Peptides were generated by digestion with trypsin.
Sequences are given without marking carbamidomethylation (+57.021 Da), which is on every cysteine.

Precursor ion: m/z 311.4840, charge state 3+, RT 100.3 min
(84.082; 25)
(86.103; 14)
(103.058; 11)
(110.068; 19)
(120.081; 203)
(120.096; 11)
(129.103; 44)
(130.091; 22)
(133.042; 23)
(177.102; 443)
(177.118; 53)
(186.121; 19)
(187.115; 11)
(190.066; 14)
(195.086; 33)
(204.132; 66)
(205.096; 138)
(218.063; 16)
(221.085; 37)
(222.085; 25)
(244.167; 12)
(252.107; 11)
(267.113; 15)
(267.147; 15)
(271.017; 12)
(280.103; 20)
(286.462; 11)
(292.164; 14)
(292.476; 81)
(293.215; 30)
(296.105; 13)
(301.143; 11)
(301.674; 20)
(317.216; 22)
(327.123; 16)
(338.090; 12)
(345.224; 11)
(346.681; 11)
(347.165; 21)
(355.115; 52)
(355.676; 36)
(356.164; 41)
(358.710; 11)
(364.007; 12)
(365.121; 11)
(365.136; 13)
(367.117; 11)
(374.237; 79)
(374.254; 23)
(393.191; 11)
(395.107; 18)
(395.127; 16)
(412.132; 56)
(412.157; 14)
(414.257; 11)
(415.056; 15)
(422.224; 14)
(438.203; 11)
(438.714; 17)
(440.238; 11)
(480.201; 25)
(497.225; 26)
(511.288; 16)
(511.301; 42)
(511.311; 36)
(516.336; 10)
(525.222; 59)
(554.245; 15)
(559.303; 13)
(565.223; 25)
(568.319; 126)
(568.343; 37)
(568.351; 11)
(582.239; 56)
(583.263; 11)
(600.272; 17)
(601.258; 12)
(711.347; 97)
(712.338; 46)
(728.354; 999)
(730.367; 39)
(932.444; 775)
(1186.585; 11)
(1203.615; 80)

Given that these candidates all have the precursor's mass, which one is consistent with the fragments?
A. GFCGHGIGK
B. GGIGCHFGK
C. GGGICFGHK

A, GFCGHGIGK. Matched b and y fragment ions: 9 for A, 2 for B and 0 for C.

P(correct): 99%
Assigned peaks: 84.082 is imm(K-NH3), 110.068 is imm(H), 120.081 is imm(F), 129.103 is y1-H2O, 133.042 is imm(C(cam)), 177.102 is a2, 186.121 is y2-H2O, 195.086 is internal GH, 204.132 is y2, 205.096 is b2, 252.107 is internal GHG, 280.103 is b5++, 292.476 is y8+++, 317.216 is y3, 355.115 is internal CGH, 356.164 is y7-NH3++, 365.121 is b3, 374.237 is y4, 438.203 is y8++, 511.301 is y5, 568.319 is y6, 728.354 is y7